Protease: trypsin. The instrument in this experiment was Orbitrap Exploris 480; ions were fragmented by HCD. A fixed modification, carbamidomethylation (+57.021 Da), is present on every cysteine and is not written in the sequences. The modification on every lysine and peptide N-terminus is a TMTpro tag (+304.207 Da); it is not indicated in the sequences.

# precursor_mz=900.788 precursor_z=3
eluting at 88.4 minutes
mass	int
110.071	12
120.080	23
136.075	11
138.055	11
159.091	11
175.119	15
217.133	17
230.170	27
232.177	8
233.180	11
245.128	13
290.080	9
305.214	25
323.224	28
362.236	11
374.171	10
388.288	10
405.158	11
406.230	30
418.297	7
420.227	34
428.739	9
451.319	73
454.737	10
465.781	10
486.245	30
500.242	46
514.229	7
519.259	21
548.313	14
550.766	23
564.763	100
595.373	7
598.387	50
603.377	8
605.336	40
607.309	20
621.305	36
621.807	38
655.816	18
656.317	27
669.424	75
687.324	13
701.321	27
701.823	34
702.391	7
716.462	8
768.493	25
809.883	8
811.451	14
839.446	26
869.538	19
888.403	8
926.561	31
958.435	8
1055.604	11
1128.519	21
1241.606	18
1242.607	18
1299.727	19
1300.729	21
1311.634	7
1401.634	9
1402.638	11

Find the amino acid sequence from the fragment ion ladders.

In neutral form, the 3+ precursor at m/z 900.788 has a mass of 2699.342 Da.

Reading the y ions from the C-terminus, with water plus a proton (19.018) as the start:
y1 451.319: +432.301 = K(+304.21)
y2 598.387: +147.068 = F
y3 669.424: +71.037 = A
y4 768.493: +99.069 = V
y5 869.538: +101.045 = T
y6 926.561: +57.023 = G
y7 1055.604: +129.043 = tentatively E
y9 1299.727: +244.123 = a mass that would fit F + P, or L/I + M
Remainder from the last y ion to MH+: 1400.62 = a gap, not read here

From a start of one proton (1.007), the b ions read from the N-terminal end:
b1 362.236: +361.229 = G with the terminal +304.21
b2 548.313: +186.077 = W
b3 605.336: +57.023 = G
b4 702.391: +97.055 = P
b5 839.446: +137.055 = H
b7 1128.519: +289.073 = a mass that would fit C(+57.02) + E
b8 1241.606: +113.087 = L/I
b9 1401.634: +160.028 = C(+57.02)

These steps get as far as GWGPH<gap 289.073>LC<gap 244.123><gap 129.043>GTVAFK, leaving the gaps open. Leu and Ile weigh the same, so both are written L.

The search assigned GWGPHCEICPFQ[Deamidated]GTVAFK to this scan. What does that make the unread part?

289.073 Da is C[Carbamidomethyl]E, whose residues add up to 289.073.
244.123 Da is PF, whose residues add up to 244.121.
129.043 Da is Q[Deamidated], whose residues add up to 129.043.
Its calculated mass is 2699.349 Da, and the precursor gives 2699.342.

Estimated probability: 99%
Ions assigned: b7 2+ = 564.763, y3 = 669.424, y1 = 451.319, y2 = 598.387, b6 2+ = 500.242, b3 = 605.336, b8 2+ iso1 = 621.807, b8 2+ = 621.305, b9 2+ iso1 = 701.823, b5 2+ = 420.227, y6 = 926.561, b9 2+ = 701.321, b5 = 839.446, cleaved tag = 305.214, y4 = 768.493, imm(F) = 120.080, y9 iso1 = 1300.729, b7 = 1128.519, y9 = 1299.727, y5 = 869.538, b8 iso1 = 1242.607, b8 = 1241.606, int PF-CO = 217.133, a5 = 811.451, b2 = 548.313, int PF = 245.128, imm(H) = 110.071, b1 = 362.236, int CPF = 405.158, b9 iso1 = 1402.638, imm(W) = 159.091, y7 = 1055.604, int PFQ[Deamidated] = 374.171, int CE = 290.080, b9 = 1401.634, b4 = 702.391